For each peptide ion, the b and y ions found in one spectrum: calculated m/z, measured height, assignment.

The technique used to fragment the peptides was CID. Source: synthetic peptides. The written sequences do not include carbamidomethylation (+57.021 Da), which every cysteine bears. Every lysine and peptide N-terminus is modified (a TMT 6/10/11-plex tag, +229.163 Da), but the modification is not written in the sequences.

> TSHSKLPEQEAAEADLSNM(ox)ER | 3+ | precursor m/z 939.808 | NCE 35
500.303 ... 158 b5++
555.309 ... 53 b3
556.845 ... 421 b6++
669.893 ... 158 b8++
733.922 ... 210 b9++
765.356 ... 368 y6
798.443 ... 421 b10++
833.962 ... 315 b11++
869.480 ... 315 b12++
880.383 ... 105 y7
909.912 ... 53 y16++
951.420 ... 105 y8
969.520 ... 158 b14++
1027.034 ... 999 b15++
1080.463 ... 105 y9
1083.576 ... 105 b16++
1112.683 ... 158 b6
1127.092 ... 53 b17++
1132.057 ... 105 y18++
1151.500 ... 105 y10
1184.113 ... 53 b18++
1200.587 ... 53 y19++
1222.537 ... 105 y11
1244.103 ... 53 y20++
1322.152 ... 105 b20++
1705.733 ... 105 y15

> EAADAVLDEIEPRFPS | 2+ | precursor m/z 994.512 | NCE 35
350.171 ... 10 y3
359.213 ... 90 b1
430.250 ... 100 b2
501.287 ... 110 b3
506.272 ... 20 y4
603.325 ... 999 y5
616.314 ... 739 b4
686.859 ... 20 y12++
687.351 ... 270 b5
732.367 ... 90 y6
744.372 ... 10 y13++
786.419 ... 340 b6
815.410 ... 10 y15++
819.930 ... 230 b13++
845.452 ... 190 y7
893.465 ... 260 b14++
899.504 ... 160 b7
941.991 ... 140 b15++
974.494 ... 410 y8
1014.531 ... 529 b8
1089.521 ... 130 y9
1143.573 ... 220 b9
1202.605 ... 180 y10
1256.657 ... 150 b10
1301.674 ... 80 y11
1372.711 ... 380 y12
1385.700 ... 539 b11
1487.738 ... 60 y13
1558.775 ... 40 y14
1629.812 ... 60 y15
1785.922 ... 10 b14

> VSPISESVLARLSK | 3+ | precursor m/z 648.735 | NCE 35
188.642 ... 10 y1++
329.239 ... 150 b1
366.750 ... 20 y4++
376.276 ... 80 y1
402.269 ... 10 y5++
416.271 ... 130 b2
458.811 ... 30 y6++
463.308 ... 190 y2
508.345 ... 20 y7++
551.861 ... 360 y8++
576.392 ... 220 y3
616.382 ... 40 y9++
626.407 ... 200 b4
659.898 ... 40 y10++
684.906 ... 140 b11++
713.440 ... 150 b5
716.440 ... 70 y11++
732.493 ... 20 y4
741.448 ... 30 b12++
764.967 ... 579 y12++
784.964 ... 40 b13++
803.530 ... 30 y5
808.483 ... 999 y13++
842.482 ... 150 b6
916.614 ... 30 y6
929.514 ... 70 b7
1028.583 ... 70 b8
1102.715 ... 30 y8
1141.667 ... 30 b9
1212.704 ... 10 b10
1231.757 ... 10 y9
1318.789 ... 20 y10

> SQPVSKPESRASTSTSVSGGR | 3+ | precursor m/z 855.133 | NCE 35
289.162 ... 30 y3
317.202 ... 80 b1
376.194 ... 20 y4
445.261 ... 220 b2
475.262 ... 30 y5
542.314 ... 30 b3
543.340 ... 70 b6++
562.294 ... 30 y6
583.300 ... 20 y12++
626.816 ... 999 y13++
641.382 ... 80 b4
656.387 ... 90 b8++
663.342 ... 30 y7
691.337 ... 20 y14++
699.903 ... 20 b9++
728.414 ... 70 b5
739.863 ... 130 y15++
750.374 ... 60 y8
777.954 ... 160 b10++
813.472 ... 50 b11++
907.512 ... 10 b13++
918.492 ... 50 y16++
938.454 ... 50 y10
951.028 ... 30 b14++
962.008 ... 100 y17++
1009.491 ... 110 y11
1011.542 ... 40 y18++
1045.068 ... 50 b16++
1060.069 ... 979 y19++
1085.672 ... 100 b6
1094.602 ... 70 b17++
1124.098 ... 140 y20++
1138.118 ... 50 b18++
1165.592 ... 10 y12
1166.629 ... 30 b19++
1182.725 ... 60 b7
1195.140 ... 200 b20++
1252.624 ... 20 y13
1311.767 ... 280 b8
1381.667 ... 10 y14

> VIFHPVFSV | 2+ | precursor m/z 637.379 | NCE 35
329.239 ... 20 b1
343.187 ... 20 y6++
352.187 ... 50 y3
363.729 ... 240 b4++
412.255 ... 150 b5++
442.323 ... 40 b2
451.255 ... 10 y4
461.789 ... 999 b6++
473.263 ... 20 y8++
535.323 ... 899 b7++
548.308 ... 380 y5
578.839 ... 220 b8++
589.391 ... 220 b3
685.367 ... 20 y6
726.450 ... 859 b4
823.503 ... 30 b5
832.435 ... 10 y7
922.571 ... 60 b6
945.519 ... 10 y8

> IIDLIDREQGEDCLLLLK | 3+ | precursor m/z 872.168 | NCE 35
343.254 ... 80 b1
376.276 ... 160 y1
456.338 ... 60 b2
489.360 ... 190 y2
534.834 ... 40 b7++
571.365 ... 390 b3
599.356 ... 20 b8++
602.444 ... 210 y3
663.385 ... 60 b9++
684.449 ... 70 b4
691.896 ... 20 b10++
715.528 ... 210 y4
756.417 ... 100 b11++
797.533 ... 90 b5
813.930 ... 999 b12++
828.612 ... 60 y5
851.972 ... 430 y12++
893.946 ... 180 b13++
909.485 ... 40 y13++
912.560 ... 230 b6
950.488 ... 250 b14++
966.027 ... 50 y14++
988.643 ... 430 y6
1007.030 ... 410 b15++
1022.569 ... 629 y15++
1063.572 ... 250 b16++
1080.083 ... 120 y16++
1103.670 ... 80 y7
1120.114 ... 110 b17++
1136.625 ... 250 y17++
1197.704 ... 10 b8
1232.712 ... 10 y8
1289.734 ... 30 y9
1325.763 ... 10 b9
1546.835 ... 20 y11
1626.854 ... 20 b12

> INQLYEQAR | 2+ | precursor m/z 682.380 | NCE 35
246.156 ... 30 y2
343.254 ... 310 b1
374.215 ... 440 y3
457.297 ... 200 b2
503.257 ... 120 y4
585.356 ... 400 b3
666.321 ... 260 y5
698.440 ... 619 b4
779.405 ... 230 y6
861.503 ... 539 b5
907.463 ... 170 y7
990.546 ... 799 b6
1021.506 ... 999 y8
1118.604 ... 290 b7
1189.641 ... 300 b8